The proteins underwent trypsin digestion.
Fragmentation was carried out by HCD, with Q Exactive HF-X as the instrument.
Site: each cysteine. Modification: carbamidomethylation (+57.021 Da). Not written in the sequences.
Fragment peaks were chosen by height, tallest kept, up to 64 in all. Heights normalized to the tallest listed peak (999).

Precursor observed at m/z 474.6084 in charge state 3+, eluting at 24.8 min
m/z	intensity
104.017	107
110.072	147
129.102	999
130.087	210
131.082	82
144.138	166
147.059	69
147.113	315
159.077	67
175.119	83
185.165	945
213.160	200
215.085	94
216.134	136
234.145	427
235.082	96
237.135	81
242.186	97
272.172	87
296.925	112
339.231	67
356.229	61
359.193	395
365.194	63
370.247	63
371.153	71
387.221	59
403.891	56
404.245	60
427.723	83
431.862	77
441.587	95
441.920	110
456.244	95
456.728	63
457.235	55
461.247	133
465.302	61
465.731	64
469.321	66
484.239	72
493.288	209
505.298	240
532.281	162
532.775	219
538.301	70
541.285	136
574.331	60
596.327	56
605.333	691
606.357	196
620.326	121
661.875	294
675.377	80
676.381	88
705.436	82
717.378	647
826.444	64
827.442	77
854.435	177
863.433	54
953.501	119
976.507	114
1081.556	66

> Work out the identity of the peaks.
110.072	immonium H
129.102	y1-H2O
130.087	y1-NH3
131.082	TG-CO internal
147.113	y1
159.077	TG internal
185.165	a2
213.160	b2
216.134	y2-H2O
234.145	y2
237.135	VH internal
242.186	LK internal
356.229	KQV internal
359.193	y7²⁺
365.194	QVH internal
370.247	LKQ internal
371.153	PDTG internal
387.221	y4-NH3
403.891	y11³⁺
427.723	y8²⁺
441.587	y12³⁺
441.920	y12³⁺ 13C
484.239	PDTGI internal
493.288	KQVH internal
505.298	y5
532.281	y10-H2O²⁺
532.775	y10-NH3²⁺
538.301	b10²⁺
541.285	y10²⁺
596.327	y11-H2O²⁺
605.333	y11²⁺
620.326	y6
661.875	y12²⁺
705.436	b6
717.378	y7
854.435	y8
953.501	y9
1081.556	y10

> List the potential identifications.
VLKQVHPDTGISK 0.99